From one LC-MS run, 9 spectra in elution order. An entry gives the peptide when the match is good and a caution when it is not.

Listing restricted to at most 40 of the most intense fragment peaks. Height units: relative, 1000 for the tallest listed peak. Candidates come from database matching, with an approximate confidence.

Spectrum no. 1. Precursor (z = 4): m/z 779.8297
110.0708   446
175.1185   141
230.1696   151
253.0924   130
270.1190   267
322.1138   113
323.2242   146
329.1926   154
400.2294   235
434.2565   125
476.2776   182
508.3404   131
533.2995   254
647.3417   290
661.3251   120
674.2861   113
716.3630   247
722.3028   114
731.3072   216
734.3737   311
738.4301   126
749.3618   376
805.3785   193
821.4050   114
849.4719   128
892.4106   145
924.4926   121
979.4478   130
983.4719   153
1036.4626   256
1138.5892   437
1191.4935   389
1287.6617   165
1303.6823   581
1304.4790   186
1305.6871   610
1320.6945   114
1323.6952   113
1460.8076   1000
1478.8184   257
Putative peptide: [TMTpro]-GGGGNSSS[Phospho]SGSGSGSGSGSPSTGSSGSSSSPGAR (0.25) / [TMTpro]-GGGGNSSSSGSGSGSGSGS[Phospho]PSTGSSGSSSSPGAR (0.20) / [TMTpro]-GGGGNSSSS[Phospho]GSGSGSGSGSPSTGSSGSSSSPGAR (0.10) / [TMTpro]-GGGGNSSSSGS[Phospho]GSGSGSGSPSTGSSGSSSSPGAR (0.10)
Same sequence; the site is what is uncertain.
Measured neutral mass: 3115.290 Da
Fragment ions under the best match:
175.1185	y1
400.2294	y4
476.2776	b3
533.2995	b4
647.3417	b5
661.3251	y7
716.3630	b6-H2O
734.3737	b6
805.3785	y9
821.4050	b7
892.4106	y10
979.4478	y11
1036.4626	y12

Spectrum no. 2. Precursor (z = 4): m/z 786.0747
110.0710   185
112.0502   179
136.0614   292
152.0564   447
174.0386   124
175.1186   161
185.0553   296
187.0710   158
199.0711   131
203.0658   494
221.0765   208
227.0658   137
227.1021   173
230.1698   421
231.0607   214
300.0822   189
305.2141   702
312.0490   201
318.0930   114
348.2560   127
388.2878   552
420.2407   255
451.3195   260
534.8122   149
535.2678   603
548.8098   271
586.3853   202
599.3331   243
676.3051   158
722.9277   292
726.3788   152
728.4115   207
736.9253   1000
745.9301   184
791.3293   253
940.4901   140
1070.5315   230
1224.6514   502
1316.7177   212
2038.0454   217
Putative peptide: [TMTpro]-DDEK[TMTpro]EPEEGEDDRDS[Phospho]ANGEDDS (0.60)
Measured neutral mass: 3140.270 Da
Fragment ions:
203.0658	y2-H2O
221.0765	y2
305.2141	tag ion
318.0930	y3-H2O
420.2407	b1
535.2678	b2
548.8098	b4^2
726.3788	b7^2

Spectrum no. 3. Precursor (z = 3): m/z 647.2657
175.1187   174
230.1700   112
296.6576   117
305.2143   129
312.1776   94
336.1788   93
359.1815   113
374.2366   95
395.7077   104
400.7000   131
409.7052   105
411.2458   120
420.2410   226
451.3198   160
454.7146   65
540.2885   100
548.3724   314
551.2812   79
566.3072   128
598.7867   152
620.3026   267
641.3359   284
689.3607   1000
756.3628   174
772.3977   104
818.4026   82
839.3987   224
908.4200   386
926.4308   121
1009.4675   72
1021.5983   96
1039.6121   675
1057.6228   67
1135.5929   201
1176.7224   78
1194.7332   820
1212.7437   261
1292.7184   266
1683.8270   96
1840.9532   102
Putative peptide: [TMTpro]-DMS[Phospho]PTST[Phospho]DTEVHR (0.95)
Precursor error: -0.2 ppm
Cleavages seen: 8 of 12
Measured neutral mass: 1938.775 Da
Fragment ions:
175.1187	y1
305.2143	tag ion
312.1776	y2
411.2458	y3
420.2410	b1
540.2885	y4
551.2812	b2
620.3026	b3-H3PO4
641.3359	y5
756.3628	y6
818.4026	b5-H3PO4
839.3987	y7-H3PO4
926.4308	y8-H3PO4

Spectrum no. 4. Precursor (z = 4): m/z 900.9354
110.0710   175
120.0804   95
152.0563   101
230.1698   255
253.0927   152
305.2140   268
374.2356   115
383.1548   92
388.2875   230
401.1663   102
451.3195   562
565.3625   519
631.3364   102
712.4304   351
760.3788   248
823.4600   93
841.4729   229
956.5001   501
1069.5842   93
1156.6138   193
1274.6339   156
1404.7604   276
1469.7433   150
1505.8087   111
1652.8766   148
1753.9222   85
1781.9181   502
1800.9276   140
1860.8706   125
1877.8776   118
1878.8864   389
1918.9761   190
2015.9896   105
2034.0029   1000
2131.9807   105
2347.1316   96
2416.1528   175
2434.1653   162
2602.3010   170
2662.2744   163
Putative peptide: [TMTpro]-S[Phospho]QEEPK[TMTpro]DTFEHDPSESIDEFNK[TMTpro] (0.99)
Precursor error: -0.0 ppm
Cleavages seen: 8 of 21
Measured neutral mass: 3599.712 Da
Fragment ions:
110.0710	imm H
120.0804	imm F
253.0927	int(HD)
305.2140	tag ion
401.1663	int(PSES)
451.3195	y1
565.3625	y2
631.3364	b3-H3PO4
712.4304	y3
760.3788	b4-H3PO4
823.4600	y4-H2O
841.4729	y4
956.5001	y5
1069.5842	y6
1156.6138	y7
1404.7604	b7-H3PO4
1469.7433	y10
1505.8087	b8-H3PO4
1652.8766	b9-H3PO4
1781.9181	b10-H3PO4
1918.9761	b11-H3PO4
2034.0029	b12-H3PO4
2131.9807	b12
2347.1316	b15-H3PO4
2434.1653	b16-H3PO4
2662.2744	b18-H3PO4

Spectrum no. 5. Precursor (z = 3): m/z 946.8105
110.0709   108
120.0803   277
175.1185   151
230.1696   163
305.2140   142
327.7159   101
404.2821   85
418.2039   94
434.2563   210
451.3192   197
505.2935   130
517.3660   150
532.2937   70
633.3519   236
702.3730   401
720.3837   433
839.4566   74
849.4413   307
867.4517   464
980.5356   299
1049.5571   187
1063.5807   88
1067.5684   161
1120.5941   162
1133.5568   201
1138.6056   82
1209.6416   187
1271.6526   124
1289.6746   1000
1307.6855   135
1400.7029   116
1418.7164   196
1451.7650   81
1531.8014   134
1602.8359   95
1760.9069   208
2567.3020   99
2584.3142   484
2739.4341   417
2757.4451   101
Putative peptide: [TMTpro]-EAQSFISAAIEPESGK[TMTpro]S[Phospho]NER (0.60) / [TMTpro]-EAQSFISAAIEPES[Phospho]GK[TMTpro]SNER (0.40)
Same sequence; the site is what is uncertain.
Measured neutral mass: 2837.410 Da
Fragment ions under the best match:
120.0803	imm F
175.1185	y1
305.2140	tag ion
418.2039	y3
434.2563	b1
505.2935	b2
532.2937	y7-H3PO4^2
633.3519	b3
702.3730	b4-H2O
720.3837	b4
839.4566	a5
849.4413	b5-H2O
867.4517	b5
980.5356	b6
1049.5571	b7-H2O
1063.5807	y7-H3PO4
1067.5684	b7
1120.5941	b8-H2O
1138.6056	b8
1209.6416	b9
1289.6746	y9-H3PO4
1418.7164	y10-H3PO4
1451.7650	b11
1531.8014	b12-NH3
1602.8359	y12-H3PO4
1760.9069	y14-H3PO4

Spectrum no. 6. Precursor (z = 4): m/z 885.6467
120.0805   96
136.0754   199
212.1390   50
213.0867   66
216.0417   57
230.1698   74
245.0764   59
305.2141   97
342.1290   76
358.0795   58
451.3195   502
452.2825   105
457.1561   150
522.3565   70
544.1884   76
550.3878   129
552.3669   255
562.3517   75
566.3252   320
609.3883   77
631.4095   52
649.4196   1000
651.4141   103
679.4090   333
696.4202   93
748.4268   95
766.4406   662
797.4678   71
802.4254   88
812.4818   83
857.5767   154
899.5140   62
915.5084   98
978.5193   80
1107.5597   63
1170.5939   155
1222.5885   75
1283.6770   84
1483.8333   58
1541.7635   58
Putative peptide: [TMTpro]-FNISPDEDSS[Phospho]SYSSNSDFNYSYPTK[TMTpro] (0.15) / [TMTpro]-FNISPDEDS[Phospho]SSYSSNSDFNYSYPTK[TMTpro] (0.15) / [TMTpro]-FNISPDEDSSS[Phospho]YSSNSDFNYSYPTK[TMTpro] (0.15) / [TMTpro]-FNISPDEDSSSYS[Phospho]SNSDFNYSYPTK[TMTpro] (0.15)
Same sequence; the site is what is uncertain.
Measured neutral mass: 3538.558 Da
Fragment ions under the best match:
120.0805	imm F
136.0754	imm Y
213.0867	int(PD)
245.0764	int(DE)
305.2141	tag ion
342.1290	int(PDE)
451.3195	y1
452.2825	b1
457.1561	int(PDED)
544.1884	int(PDEDS)
552.3669	y2
566.3252	b2
631.4095	y3-H2O
649.4196	y3
651.4141	a3
679.4090	b3
748.4268	b4-H2O
766.4406	b4
812.4818	y4
899.5140	y5
978.5193	b6
1107.5597	b7
1222.5885	b8

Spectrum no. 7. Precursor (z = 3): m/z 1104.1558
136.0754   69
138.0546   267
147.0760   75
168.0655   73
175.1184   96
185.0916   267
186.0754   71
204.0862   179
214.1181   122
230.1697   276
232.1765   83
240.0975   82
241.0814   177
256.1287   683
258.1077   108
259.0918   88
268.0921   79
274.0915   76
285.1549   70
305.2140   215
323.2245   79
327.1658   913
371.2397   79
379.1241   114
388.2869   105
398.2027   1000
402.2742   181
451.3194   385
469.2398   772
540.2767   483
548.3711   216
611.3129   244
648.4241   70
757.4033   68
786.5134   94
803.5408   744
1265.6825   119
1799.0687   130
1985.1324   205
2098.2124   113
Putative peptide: [Acetyl]-AAAAAAAAAAGDS[Phospho]DSWDADTFSM[Oxidation]EDPVRK[TMTpro] (0.20) / [Acetyl]-AAAAAAAAAAGDSDSWDADTFS[Phospho]M[Oxidation]EDPVRK[TMTpro] (0.20) / [Acetyl]-AAAAAAAAAAGDSDS[Phospho]WDADTFSM[Oxidation]EDPVRK[TMTpro] (0.20) / [Acetyl]-AAAAAAAAAAGDS[Phospho]DSW[Oxidation]DADTFSMEDPVRK[TMTpro] (0.15)
Same sequence; the site is what is uncertain.
Measured neutral mass: 3309.446 Da
Fragment ions under the best match:
185.0916	b2
214.1181	int(AAA)
256.1287	b3
285.1549	int(AAAA)
305.2140	tag ion
327.1658	b4
398.2027	b5
402.2742	y4^2
451.3194	y1
469.2398	b6
540.2767	b7
611.3129	b8
786.5134	y4-NH3
803.5408	y4

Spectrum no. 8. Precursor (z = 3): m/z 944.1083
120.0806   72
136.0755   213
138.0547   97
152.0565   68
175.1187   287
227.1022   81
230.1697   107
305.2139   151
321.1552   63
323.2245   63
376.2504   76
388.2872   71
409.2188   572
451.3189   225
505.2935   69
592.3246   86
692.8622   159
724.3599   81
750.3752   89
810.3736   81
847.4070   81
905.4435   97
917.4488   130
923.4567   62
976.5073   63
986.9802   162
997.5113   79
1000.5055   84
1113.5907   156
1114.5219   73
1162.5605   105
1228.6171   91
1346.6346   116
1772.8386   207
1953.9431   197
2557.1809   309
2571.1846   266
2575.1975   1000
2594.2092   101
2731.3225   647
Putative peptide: [TMTpro]-AESADS[Phospho]LGSEDRDLLYSIDAYR (0.60) / [TMTpro]-AES[Phospho]ADSLGSEDRDLLYSIDAYR (0.40)
Same sequence; the site is what is uncertain.
Measured neutral mass: 2829.303 Da
Fragment ions under the best match:
136.0755	imm Y
175.1187	y1
305.2139	tag ion
321.1552	y2-NH3
376.2504	b1
409.2188	y3
505.2935	b2
592.3246	b3
692.8622	y11^2
724.3599	y6
750.3752	y12^2
810.3736	b13-H3PO4^2
847.4070	b6-H3PO4
923.4567	b15-H3PO4^2
1000.5055	y8
1113.5907	y9
1114.5219	y20-H3PO4^2
1162.5605	b19-H3PO4^2
1228.6171	y10
1772.8386	y15

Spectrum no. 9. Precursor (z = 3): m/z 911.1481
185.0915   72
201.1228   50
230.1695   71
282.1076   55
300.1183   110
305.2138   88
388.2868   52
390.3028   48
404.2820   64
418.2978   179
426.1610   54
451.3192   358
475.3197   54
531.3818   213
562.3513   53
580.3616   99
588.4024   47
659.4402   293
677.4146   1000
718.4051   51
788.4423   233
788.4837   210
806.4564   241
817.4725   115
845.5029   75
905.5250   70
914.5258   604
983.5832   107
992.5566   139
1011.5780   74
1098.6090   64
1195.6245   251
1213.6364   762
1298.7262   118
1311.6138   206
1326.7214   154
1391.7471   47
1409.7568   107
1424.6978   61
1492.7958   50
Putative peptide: [TMTpro]-LLQEGS[Phospho]PSDITTLSVEPEK[TMTpro] (0.95)
Precursor error: -0.0 ppm
Cleavages seen: 13 of 18
Measured neutral mass: 2730.422 Da
Fragment ions:
185.0915	int(PS)
201.1228	int(LS)
282.1076	int(PSD-H2O)
300.1183	int(PSD)
305.2138	tag ion
390.3028	a1
418.2978	b1
451.3192	y1
531.3818	b2
562.3513	y2-H2O
580.3616	y2
659.4402	b3
677.4146	y3
788.4423	y4-H2O
788.4837	b4
806.4564	y4
845.5029	b5
905.5250	y5
914.5258	b6-H3PO4
992.5566	y6
1011.5780	b7-H3PO4
1098.6090	b8-H3PO4
1213.6364	b9-H3PO4
1311.6138	b9
1326.7214	b10-H3PO4
1424.6978	b10

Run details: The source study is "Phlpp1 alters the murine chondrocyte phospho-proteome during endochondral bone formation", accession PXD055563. The sample originates from Mus musculus. The sample: material: chondrocytes; extract: phosphopeptide enriched (Fe-NTA); fraction: 08. The proteins underwent trypsin digestion. Analysis was carried out on Orbitrap Fusion Lumos.